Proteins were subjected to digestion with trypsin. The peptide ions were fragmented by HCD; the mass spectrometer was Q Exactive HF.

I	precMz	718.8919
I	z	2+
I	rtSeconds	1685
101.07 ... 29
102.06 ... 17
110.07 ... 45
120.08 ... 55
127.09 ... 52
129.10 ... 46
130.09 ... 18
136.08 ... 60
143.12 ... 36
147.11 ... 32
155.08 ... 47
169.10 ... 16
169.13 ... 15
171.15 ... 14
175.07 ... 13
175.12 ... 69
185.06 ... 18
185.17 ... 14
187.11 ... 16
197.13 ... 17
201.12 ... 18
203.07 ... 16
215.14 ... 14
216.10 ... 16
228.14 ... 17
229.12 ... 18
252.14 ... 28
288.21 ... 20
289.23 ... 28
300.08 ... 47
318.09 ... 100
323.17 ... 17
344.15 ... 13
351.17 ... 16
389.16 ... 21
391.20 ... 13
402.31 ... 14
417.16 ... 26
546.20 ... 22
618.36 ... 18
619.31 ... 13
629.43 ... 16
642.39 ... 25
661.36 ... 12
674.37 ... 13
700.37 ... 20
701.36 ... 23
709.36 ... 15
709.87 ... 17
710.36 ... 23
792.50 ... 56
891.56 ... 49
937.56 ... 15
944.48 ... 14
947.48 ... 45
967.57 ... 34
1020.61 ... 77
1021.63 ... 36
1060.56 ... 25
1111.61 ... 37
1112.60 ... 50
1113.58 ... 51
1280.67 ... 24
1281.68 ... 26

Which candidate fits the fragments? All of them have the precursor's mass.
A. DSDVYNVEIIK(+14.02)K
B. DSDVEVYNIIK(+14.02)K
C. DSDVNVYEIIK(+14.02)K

B, sequence DSDVEVYNIIK(+14.02)K. Totals of matched b and y ions: 7 for A, 11 for B and 7 for C.

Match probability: 0.90
What each peak is: E immonium (102.06); y1-H2O (129.10); y1-NH3 (130.09); Y immonium (136.08); y1 (147.11); a2 (175.07); b2-H2O (185.06); b2 (203.07); y2 (289.23); b3-H2O (300.08); b3 (318.09); a4 (389.16); YNI internal (391.20); y3 (402.31); b4 (417.16); b5 (546.20); y5 (629.43); prec-H2O^2 (709.87); y6 (792.50); y7 (891.56); y8 (1020.61)